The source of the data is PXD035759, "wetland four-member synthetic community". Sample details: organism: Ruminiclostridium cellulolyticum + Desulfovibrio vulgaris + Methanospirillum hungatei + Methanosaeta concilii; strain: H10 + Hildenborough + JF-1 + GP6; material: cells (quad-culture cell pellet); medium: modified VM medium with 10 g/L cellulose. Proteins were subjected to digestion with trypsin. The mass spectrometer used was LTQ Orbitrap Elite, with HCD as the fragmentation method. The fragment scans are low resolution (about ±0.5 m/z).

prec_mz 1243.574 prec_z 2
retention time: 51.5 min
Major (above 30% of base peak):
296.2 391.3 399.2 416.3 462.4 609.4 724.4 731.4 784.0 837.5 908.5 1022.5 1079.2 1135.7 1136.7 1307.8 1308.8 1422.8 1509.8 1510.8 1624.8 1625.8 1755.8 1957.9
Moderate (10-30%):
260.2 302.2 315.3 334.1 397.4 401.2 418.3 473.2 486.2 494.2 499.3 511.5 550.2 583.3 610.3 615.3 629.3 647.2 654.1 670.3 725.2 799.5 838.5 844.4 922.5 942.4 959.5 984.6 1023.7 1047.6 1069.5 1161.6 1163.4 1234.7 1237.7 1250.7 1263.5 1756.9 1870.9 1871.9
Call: ISLTNSDMN[Deamidated]SDGDINALDFAMLK
P(correct): 80%
Other candidates: ISLTNSDMNSDGDIN[Deamidated]ALDFAMLK, 10%
Annotated peaks, taking the likeliest candidate: 260.2 = y2 | 296.2 = b3-H2O | 391.3 = y3 | 397.4 = b4-H2O | 462.4 = y4 | 609.4 = y5 | 610.3 = y5 13C | 724.4 = y6 | 725.2 = y6 13C | 731.4 = b7 | 837.5 = y7 | 838.5 = y7 13C | 844.4 = b8-H2O | 908.5 = y8 | 959.5 = b9-H2O | 1022.5 = y9 | 1047.6 = b10-NH3 | 1135.7 = y10 | 1136.7 = y10 13C | 1234.7 = p-H2O^2 | 1250.7 = y11 | 1307.8 = y12 | 1308.8 = y12 13C | 1422.8 = y13 | 1509.8 = y14 | 1510.8 = y14 13C | 1624.8 = y15 | 1625.8 = y15 13C | 1755.8 = y16 | 1756.9 = y16 13C | 1870.9 = y17 | 1871.9 = y17 13C | 1957.9 = y18